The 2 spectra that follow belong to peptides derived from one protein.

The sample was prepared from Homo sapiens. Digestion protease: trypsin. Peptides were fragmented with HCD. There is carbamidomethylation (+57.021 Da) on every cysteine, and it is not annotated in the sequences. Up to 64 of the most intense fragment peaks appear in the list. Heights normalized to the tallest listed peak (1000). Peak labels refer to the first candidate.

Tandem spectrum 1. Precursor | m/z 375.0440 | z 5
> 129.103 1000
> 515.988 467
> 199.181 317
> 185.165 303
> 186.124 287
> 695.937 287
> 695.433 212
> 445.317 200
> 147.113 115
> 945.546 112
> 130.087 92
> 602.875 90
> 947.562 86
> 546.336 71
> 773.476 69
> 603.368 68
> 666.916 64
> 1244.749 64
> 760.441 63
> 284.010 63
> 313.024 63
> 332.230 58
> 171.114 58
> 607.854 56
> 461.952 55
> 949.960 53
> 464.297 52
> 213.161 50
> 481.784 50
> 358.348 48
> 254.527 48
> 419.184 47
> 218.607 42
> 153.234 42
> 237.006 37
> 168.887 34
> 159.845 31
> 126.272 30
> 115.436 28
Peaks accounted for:
y1 +K: 147.113
y3 +GK: 332.230
y4 +L: 445.317
y9++: 546.336
y10++ +L: 602.875
y11++ +K: 666.916
y12++ +G: 695.433
y14++ +GV: 773.476
y14+++: 515.988
b2 +VL: 213.161
y1-H2O: 129.103
y1-NH3: 130.087
a2: 185.165
y12++ 13C: 695.937
Peptide matches:
1) VLIGVGKLLRVYDLGKK (very strong, 99%)

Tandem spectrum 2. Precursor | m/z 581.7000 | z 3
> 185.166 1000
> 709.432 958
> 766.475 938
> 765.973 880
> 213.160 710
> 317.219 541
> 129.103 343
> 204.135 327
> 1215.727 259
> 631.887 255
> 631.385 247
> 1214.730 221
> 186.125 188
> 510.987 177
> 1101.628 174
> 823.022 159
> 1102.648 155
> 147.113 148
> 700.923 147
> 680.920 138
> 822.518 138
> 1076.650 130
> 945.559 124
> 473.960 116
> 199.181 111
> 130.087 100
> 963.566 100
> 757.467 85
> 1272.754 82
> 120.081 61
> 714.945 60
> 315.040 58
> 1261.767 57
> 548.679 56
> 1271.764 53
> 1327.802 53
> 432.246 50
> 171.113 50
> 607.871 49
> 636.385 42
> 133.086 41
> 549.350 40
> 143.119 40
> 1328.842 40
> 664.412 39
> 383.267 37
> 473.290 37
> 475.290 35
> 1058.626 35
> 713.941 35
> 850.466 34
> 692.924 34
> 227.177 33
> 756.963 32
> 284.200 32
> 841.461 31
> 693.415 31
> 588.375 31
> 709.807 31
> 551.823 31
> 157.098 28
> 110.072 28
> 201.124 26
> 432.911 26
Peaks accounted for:
y1 +K: 147.113
y2 +G: 204.135
y3 +L: 317.219
y4 +D: 432.246
y8: 963.566
y9 +L: 1076.650
y11 +GK: 1261.767
y11++: 631.385
y12++ +V: 680.920
y13++ +G: 709.432
y13+++: 473.290
y14++ +I: 765.973
y14+++: 510.987
y15++ +L: 822.518
y15+++: 548.679
b2 +VL: 213.160
b4 +IG: 383.267
b13++: 713.941
y1-H2O: 129.103
y1-NH3: 130.087
y2-H2O: 186.125
y8-H2O: 945.559
y13-NH3++: 700.923
y14-H2O++: 756.963
y14-NH3++: 757.467
a2: 185.166
int IG-CO: 143.119
int GV: 157.098
int IG: 171.113
int LI-CO: 199.181
int LI: 227.177
int LIG: 284.200
y11++ 13C: 631.887
y14++ 13C: 766.475
y15++ 13C: 823.022
Peptide matches:
1) VLIGVGKLLRVYDLGK (strong, 90%)

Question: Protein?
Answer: Splicing factor 3B subunit 3 (SF3B3, Q15393).

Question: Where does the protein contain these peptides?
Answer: VLIGVGKLLRVYDLGK (959-974), VLIGVGKLLRVYDLGKK (959-975).

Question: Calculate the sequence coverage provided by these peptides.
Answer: Coverage by residue: 17 of 1217 (1%).